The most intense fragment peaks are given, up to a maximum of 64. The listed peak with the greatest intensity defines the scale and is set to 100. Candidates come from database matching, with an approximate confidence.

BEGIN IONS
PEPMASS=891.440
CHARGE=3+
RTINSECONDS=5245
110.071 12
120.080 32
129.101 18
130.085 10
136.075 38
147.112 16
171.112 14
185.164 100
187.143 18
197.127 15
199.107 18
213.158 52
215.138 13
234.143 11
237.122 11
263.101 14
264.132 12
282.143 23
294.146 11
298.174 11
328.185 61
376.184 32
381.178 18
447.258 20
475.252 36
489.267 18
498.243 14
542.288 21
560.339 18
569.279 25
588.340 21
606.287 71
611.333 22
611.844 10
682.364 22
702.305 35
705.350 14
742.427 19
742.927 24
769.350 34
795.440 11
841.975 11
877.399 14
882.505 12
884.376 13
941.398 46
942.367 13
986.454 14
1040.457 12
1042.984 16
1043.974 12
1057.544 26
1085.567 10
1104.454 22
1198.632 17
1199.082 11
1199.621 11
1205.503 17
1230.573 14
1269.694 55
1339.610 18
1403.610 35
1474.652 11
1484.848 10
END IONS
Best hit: VLDFILGW[+3.9949]HLAPTTYGDYPQSM[+15.9949]K (confidence 85%)
Modifications: oxidation to kynurenine on W8 and oxidation on M22
Matched intensity: 73%
Observed mass: 2671.298 Da
Order taken from the database: V1-L2, L6-H9, P12-T13, P19-Q20
Fragment matches:
* 147.112 = y1
* 294.146 = y2
* 381.178 = y3
* 606.287 = y5
* 769.350 = y6
* 884.376 = y7
* 941.398 = y8
* 1104.454 = y9
* 1205.503 = y10
* 1403.610 = y12
* 702.305 = y12^2+
* 1474.652 = y13
* 1042.984 = y18^2+
* 1230.573 = y21^2+
* 213.158 = b2
* 328.185 = b3
* 475.252 = b4
* 588.340 = b5
* 1085.567 = b9
* 1269.694 = b11
* 129.101 = y1-H2O
* 130.085 = y1-NH3
* 542.288 = y5-CH4SO
* 705.350 = y6-CH4SO
* 877.399 = y8-CH4SO
* 1040.457 = y9-CH4SO
* 1339.610 = y12-CH4SO
* 185.164 = a2
* 447.258 = a4
* 560.339 = a5
* 171.112 = internal-LG
* 199.107 = internal-PT
* 263.101 = internal-DF
* 376.184 = internal-LDF
* 489.267 = internal-LDFI
* 498.243 = internal-LGW[+3.9949]H
* 110.071 = imm. H
* 120.080 = imm. F
* 136.075 = imm. Y

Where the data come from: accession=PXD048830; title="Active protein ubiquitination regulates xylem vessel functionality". The sample derives from Arabidopsis thaliana. Sample details: material: seedling; treatment: dexamethasone (DEX); dose: 10 uM; time: 6 h; medium: Murashige and Skoog medium; extract: ubiquitin remnant (K-ε-GG) peptide immunoprecipitation. Digestion enzyme: trypsin. Instrument = Q Exactive Plus; fragmentation = HCD.